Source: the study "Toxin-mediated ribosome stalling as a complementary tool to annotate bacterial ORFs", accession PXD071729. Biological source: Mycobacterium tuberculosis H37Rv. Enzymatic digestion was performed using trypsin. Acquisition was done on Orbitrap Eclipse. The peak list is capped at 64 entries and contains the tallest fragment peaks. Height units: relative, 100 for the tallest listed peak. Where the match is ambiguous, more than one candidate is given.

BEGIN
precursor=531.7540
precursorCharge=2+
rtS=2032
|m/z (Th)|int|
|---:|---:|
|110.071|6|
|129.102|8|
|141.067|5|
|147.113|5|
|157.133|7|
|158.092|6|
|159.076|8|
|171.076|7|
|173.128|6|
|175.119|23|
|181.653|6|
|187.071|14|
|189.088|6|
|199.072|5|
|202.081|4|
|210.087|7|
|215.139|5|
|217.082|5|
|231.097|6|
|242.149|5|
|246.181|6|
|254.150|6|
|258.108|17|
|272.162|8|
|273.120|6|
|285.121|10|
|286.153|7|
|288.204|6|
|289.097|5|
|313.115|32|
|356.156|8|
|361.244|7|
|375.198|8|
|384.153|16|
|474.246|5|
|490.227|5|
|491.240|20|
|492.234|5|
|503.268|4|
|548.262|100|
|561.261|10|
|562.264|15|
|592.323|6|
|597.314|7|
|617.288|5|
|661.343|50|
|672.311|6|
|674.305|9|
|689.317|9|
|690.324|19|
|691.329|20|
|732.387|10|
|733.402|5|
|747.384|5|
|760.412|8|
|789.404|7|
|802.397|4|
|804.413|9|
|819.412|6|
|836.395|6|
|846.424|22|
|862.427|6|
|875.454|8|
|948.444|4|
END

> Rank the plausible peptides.
ESGGAIGGQMR - 0.99

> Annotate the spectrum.
y1 175.12
y4 491.24
y5 548.26
y6 661.34
y7 732.39
y8 789.40
y9 846.42
b2 217.08
y1-NH3 158.09
b2-H2O 199.07
b4-H2O 313.12
b5-H2O 384.15
a2 189.09
SGG internal 202.08
GAI internal 242.15
SGGA internal 273.12
Apparently also in the isolation window: ADALQADAER (2+), giving b2 187.07, b3 258.11, y3 375.20, y4 490.23, y5 561.26, y6 689.32